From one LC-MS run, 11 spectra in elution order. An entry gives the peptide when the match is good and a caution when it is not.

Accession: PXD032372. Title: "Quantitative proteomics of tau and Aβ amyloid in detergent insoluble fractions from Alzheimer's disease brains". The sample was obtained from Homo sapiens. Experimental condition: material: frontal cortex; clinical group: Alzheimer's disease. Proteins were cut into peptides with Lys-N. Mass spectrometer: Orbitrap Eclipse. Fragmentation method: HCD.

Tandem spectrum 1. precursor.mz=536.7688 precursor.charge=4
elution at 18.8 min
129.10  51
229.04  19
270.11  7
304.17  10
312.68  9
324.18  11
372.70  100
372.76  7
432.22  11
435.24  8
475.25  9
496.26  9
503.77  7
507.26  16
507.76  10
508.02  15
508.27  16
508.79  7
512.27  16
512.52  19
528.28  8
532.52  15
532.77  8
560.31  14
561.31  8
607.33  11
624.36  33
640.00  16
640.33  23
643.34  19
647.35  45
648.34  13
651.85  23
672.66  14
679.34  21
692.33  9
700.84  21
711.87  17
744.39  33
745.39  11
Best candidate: KAANRT[+79.9663]PPKSPGDPSKDRAA (prob. 0.80)
Ions assigned: int. PGD 270.11, b6-H3PO4 2+ 312.68, y6 2+ 324.18, y7 2+ 372.70, y4 432.22, y10 2+ 507.26, p-H3PO4 4+ 512.27, p-H3PO4 4+ iso1 512.52, p-NH3 4+ 532.52, p-NH3 4+ iso1 532.77, y5 560.31, b6-H3PO4 624.36, b12 2+ 643.34, y6 647.35, b13-H3PO4 2+ 651.85, y19 3+ 672.66, b13-NH3 2+ 692.33, b13 2+ 700.84, y14 2+ 711.87, y7 744.39

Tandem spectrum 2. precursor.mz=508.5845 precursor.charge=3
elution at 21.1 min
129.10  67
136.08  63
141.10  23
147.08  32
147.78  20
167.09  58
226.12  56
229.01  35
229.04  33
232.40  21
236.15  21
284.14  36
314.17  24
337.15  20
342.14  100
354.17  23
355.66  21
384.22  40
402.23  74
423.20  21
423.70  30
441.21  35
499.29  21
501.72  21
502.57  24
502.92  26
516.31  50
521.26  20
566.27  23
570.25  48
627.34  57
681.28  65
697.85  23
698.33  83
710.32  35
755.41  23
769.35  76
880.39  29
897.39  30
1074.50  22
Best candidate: KTATPQQAQEVH[+57.0215]E (prob. 0.60); KTATPQQAQEVHE[+57.0215] (prob. 0.15)
Ions assigned, assuming the first: int. PQ 226.12, b6 2+ 314.17, y2 342.14, int. PQQ 354.17, b4-H2O 384.22, b4 402.23, y3-H2O 423.20, y3 441.21, b5 499.29, p-H2O 3+ 502.57, p-NH3 3+ 502.92, y4 570.25, b6 627.34, y5-NH3 681.28, y12 2+ 698.33, b7 755.41, y6 769.35, y7-NH3 880.39, y7 897.39

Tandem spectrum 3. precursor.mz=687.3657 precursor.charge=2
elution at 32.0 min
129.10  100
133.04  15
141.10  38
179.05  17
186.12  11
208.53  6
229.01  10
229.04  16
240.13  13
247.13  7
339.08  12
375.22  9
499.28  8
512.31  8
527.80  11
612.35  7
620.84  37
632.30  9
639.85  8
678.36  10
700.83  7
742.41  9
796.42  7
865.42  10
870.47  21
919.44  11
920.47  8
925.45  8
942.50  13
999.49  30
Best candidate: KLNVTE[+57.0215]QEKID (prob. 0.60); [+57.0215]-KLNVTEQEKID (prob. 0.05)
Ions assigned, assuming the first: y2 247.13, y3 375.22, int. QEKI 499.28, b10 2+ 620.84, p-H2O 2+ 678.36, b6 742.41, b7 870.47, y7 919.44, b8 999.49

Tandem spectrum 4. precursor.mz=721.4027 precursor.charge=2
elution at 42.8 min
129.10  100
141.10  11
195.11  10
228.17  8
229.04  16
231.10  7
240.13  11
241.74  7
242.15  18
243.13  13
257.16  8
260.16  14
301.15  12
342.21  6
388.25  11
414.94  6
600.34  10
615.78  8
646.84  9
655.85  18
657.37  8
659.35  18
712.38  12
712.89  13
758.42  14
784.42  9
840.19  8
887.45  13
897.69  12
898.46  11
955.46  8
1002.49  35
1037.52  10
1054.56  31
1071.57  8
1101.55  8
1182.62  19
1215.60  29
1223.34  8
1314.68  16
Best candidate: KEIQNAVN[+0.9840]GVKQI (prob. 0.35); KEIQN[+0.9840]AVNGVKQI (prob. 0.35); KEIQ[+0.9840]NAVNGVKQI (prob. 0.15)
Ions assigned, assuming the first: b2-H2O 240.13, y2-H2O 242.15, y2-NH3 243.13, y2 260.16, y3 388.25, b12-H2O 2+ 646.84, b12 2+ 655.85, p-NH3 2+ 712.89, b8 898.46, b10-NH3 1037.52, b10 1054.56, y10 1071.57

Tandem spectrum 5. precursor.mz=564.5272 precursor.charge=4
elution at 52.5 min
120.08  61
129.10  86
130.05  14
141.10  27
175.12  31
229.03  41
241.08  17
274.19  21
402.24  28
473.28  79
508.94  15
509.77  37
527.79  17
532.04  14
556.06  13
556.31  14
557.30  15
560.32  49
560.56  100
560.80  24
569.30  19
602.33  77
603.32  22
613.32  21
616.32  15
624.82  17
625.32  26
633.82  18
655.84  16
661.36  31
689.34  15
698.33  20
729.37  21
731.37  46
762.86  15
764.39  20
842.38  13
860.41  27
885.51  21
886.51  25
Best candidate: [+57.0215]-KTFNIKNDFTEEEEAQVR (prob. 0.20); KTFNIK[+57.0215]NDFTEEEEAQVR (prob. 0.15); KTFNIKND[+57.0215]FTEEEEAQVR (prob. 0.15); K[+57.0215]TFNIKNDFTEEEEAQVR (prob. 0.05)
Ions assigned, assuming the first: immonium F 120.08, y1 175.12, y2 274.19, y3 402.24, y4 473.28, b8 2+ 509.77, y5 602.33, b10-H2O 2+ 624.82, b10-NH3 2+ 625.32, b10 2+ 633.82, b5 661.36, b11-H2O 2+ 689.34, y6 731.37, b12 2+ 762.86, y7 860.41

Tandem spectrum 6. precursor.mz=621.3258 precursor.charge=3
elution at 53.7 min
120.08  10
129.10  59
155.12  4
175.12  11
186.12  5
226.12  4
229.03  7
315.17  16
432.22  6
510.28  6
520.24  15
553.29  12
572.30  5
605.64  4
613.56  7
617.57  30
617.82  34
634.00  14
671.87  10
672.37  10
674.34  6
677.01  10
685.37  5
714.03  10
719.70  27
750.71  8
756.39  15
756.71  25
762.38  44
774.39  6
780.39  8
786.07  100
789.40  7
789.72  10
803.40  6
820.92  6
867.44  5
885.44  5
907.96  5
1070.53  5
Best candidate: KFEDPKFE[+57.0215]VIEKPQA (prob. 0.20); KFEDPK[+57.0215]FEVIEKPQA (prob. 0.15)
Ions assigned, assuming the first: immonium F 120.08, y3 315.17, b4 520.24, y5 572.30, y11 2+ 671.87, y11 2+ iso1 672.37, y14 2+ 867.44

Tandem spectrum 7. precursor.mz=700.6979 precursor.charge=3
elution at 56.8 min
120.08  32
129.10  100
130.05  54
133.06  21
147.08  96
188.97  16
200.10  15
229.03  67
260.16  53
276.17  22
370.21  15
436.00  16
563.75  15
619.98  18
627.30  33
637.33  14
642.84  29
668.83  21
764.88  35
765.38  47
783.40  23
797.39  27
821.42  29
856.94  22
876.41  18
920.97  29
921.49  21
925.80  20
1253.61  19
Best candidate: KFPAVETRNNN[+0.9840]QQLAQLQ (prob. 0.25); KFPAVETRN[+0.9840]NNQQLAQLQ (prob. 0.25); KFPAVETRNN[+0.9840]NQQLAQLQ (prob. 0.25); KFPAVETRNNNQ[+0.9840]QLAQLQ (prob. 0.05)
Ions assigned, assuming the first: immonium F 120.08, y1-NH3 130.05, y1 147.08, int. AQ 200.10, y2 260.16, b2 276.17, y3-H2O 370.21, b14 2+ 821.42, b15 2+ 856.94, b16 2+ 920.97

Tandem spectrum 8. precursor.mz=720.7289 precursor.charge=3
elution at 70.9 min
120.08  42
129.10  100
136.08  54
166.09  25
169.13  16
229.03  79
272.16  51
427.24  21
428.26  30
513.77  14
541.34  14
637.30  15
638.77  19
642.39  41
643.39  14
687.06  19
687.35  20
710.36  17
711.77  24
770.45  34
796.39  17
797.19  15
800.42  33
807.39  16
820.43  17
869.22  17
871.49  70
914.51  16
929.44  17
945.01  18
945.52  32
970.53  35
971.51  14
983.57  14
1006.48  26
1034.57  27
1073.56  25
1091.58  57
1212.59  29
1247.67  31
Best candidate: unidentified

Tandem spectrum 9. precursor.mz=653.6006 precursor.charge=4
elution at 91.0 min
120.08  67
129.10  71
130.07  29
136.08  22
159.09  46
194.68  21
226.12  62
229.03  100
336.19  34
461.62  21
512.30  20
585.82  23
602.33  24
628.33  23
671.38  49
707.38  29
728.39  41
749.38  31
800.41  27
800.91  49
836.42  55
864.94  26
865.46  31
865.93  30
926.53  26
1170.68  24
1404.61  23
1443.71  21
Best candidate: KD[+57.0215]TIARALPFWNEEIVPQIKEG (prob. 0.30)
Ions assigned: immonium F 120.08, immonium W 159.09, y6 2+ 336.19, b9 2+ 512.30, y11 2+ 628.33, y6 671.38, b13 2+ 800.41, b13 2+ iso1 800.91, b14 2+ 864.94, b8 926.53, b10 1170.68

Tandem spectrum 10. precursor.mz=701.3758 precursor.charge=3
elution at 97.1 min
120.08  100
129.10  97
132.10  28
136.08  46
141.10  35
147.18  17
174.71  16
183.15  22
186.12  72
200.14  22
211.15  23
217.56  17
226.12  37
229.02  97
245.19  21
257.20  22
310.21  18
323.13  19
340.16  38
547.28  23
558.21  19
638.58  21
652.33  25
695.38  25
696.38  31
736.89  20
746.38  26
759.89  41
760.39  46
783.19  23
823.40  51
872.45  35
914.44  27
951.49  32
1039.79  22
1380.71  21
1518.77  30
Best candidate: [+57.0215]-KVFDEFKPLVEEPQNLI (prob. 0.40); KVFD[+57.0215]EFKPLVEEPQNLI (prob. 0.20); K[+57.0215]VFDEFKPLVEEPQNLI (prob. 0.15); KVFDE[+57.0215]FKPLVEEPQNLI (prob. 0.05)
Ions assigned, assuming the first: immonium F 120.08, y1 132.10, b1 186.12, y2 245.19, a2 257.20, int. PLV 310.21, int. PQN 340.16, b4 547.28, b11 2+ 695.38, b12 2+ 759.89, b12 2+ iso1 760.39, b6 823.40, b14 2+ 872.45, b7 951.49, b12 1518.77

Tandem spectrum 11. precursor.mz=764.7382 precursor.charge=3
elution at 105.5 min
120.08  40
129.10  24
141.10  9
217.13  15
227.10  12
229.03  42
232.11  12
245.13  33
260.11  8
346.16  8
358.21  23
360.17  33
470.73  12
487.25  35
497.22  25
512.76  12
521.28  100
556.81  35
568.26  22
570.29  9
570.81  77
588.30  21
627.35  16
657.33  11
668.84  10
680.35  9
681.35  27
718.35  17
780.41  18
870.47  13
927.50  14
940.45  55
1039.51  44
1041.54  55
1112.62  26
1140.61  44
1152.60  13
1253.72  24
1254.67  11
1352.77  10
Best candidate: PENFRLLGNVLVC[+57.0215]VLAHHFG (prob. 0.99)
Theoretical neutral mass: 2291.1997 Da; Peptide ends: one end was not made by the enzyme
Ions assigned: immonium F 120.08, b2 227.10, int. VC[+57.0215]-CO 232.11, int. VC[+57.0215] 260.11, y3 360.17, y8 2+ 470.73, y4 497.22, b9-NH3 2+ 512.76, b9 2+ 521.28, y5 568.26, b10 2+ 570.81, b11 2+ 627.35, y6 681.35, y7 780.41, b7 870.47, b8 927.50, y8 940.45, y9 1039.51, b9 1041.54, a10 1112.62, b10 1140.61, y10 1152.60, b12 1352.77